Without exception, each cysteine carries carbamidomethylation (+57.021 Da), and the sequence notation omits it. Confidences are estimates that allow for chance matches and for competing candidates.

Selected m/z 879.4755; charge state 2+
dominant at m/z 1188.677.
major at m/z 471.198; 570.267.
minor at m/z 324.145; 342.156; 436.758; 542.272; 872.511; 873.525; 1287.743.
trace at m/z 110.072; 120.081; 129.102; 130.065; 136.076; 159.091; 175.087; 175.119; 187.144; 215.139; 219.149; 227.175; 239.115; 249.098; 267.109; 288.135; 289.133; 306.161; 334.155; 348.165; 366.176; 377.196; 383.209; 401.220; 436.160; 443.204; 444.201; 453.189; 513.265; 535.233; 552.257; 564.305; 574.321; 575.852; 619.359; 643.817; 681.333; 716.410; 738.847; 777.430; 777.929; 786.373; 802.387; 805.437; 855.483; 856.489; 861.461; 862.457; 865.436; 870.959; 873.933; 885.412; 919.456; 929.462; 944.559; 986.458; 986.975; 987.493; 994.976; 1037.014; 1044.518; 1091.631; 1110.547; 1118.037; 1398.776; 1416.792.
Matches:
* GFHQ(+0.98)VPFAPIVFIER, 0.99
PTMs: deamidation on Q4; Calculated monoisotopic mass: 1756.9301 Da; Precursor mass error: +3.6 ppm; Matched intensity: 70%; Backbone bonds with an ion: 9 of 14; From protein: Glutamine--tRNA ligase (QARS1, P47897); Protein's organism: Homo sapiens; Precursor neutral mass: 1756.936 Da; Residues the ladder does not order: G1-F2, P9-V11, F12-E14
What each peak is:
* 110.072 = imm H
* 120.081 = imm F
* 175.119 = y(1)
* 239.115 = HQ(+0.98)-CO internal
* 267.109 = HQ(+0.98) internal
* 324.145 = b(3)-H2O
* 342.156 = b(3)
* 366.176 = HQ(+0.98)V internal
* 443.204 = a(4)
* 453.189 = b(4)-H2O
* 471.198 = b(4)
* 542.272 = a(5)
* 552.257 = b(5)-H2O
* 564.305 = y(4)
* 570.267 = b(5)
* 777.430 = y(13)^2
* 777.929 = y(13)^2 iso1
* 856.489 = y(7)-NH3
* 870.959 = p-NH3^2
* 873.525 = y(7)
* 885.412 = b(8)
* 944.559 = y(8)
* 1091.631 = y(9)
* 1188.677 = y(10)
* 1287.743 = y(11)
* 1398.776 = y(12)-H2O
* 1416.792 = y(12)

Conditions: The sample material stems from Homo sapiens. Proteins were subjected to digestion with trypsin. For these spectra the fragmentation method was HCD.